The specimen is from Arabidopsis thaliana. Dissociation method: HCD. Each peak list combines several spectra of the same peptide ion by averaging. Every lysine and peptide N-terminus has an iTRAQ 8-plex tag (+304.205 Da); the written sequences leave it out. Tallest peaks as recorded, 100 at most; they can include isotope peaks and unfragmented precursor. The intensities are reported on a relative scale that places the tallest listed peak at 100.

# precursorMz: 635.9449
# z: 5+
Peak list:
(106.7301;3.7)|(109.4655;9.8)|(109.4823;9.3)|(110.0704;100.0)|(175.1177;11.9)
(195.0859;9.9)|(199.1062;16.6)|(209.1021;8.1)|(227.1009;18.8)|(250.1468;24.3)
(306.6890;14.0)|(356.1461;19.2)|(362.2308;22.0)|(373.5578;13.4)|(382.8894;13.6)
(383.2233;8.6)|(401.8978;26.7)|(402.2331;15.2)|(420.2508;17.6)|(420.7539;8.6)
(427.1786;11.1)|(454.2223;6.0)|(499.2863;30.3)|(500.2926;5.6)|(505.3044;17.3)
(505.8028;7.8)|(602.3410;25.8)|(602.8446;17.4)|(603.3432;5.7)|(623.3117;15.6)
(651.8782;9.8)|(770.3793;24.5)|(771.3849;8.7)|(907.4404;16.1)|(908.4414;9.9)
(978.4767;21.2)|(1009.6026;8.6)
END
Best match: GHILNLGHGVLVGTPEEAVAHFFETAR (confidence 99%)
Chemical formula: C137[13C]7H223N40[15N]O40; Share of listed intensity explained: 94%; Bond coverage: 13 of 26; Order not fixed by the main ion series: L4-N5, L6-G7, L11-V19, F23-A26
Peak assignments: 110.0704 (Imm-H), 175.1177 (y1), 195.0859 (GH internal), 199.1062 (TP internal), 209.1021 (AH internal), 227.1009 (PE internal), 250.1468 (b2^2+), 306.6890 (b3^2+), 356.1461 (PEE internal), 362.2308 (b1), 382.8894 (b8^3+), 383.2233 (b8^3+ isotope), 401.8978 (b9^3+), 402.2331 (b9^3+ isotope), 420.2508 (b5^2+), 420.7539 (b5^2+ isotope), 427.1786 (PEEA internal), 454.2223 (y7^2+), 499.2863 (b2), 500.2926 (b2 isotope), 505.3044 (b7^2+), 505.8028 (b7^2+ isotope), 602.3410 (b9^2+), 602.8446 (b9^2+ isotope), 603.3432 (b9^2+ 2nd isotope), 623.3117 (y5), 651.8782 (b10^2+), 770.3793 (y6), 771.3849 (y6 isotope), 907.4404 (y7), 908.4414 (y7 isotope), 978.4767 (y8), 1009.6026 (b7)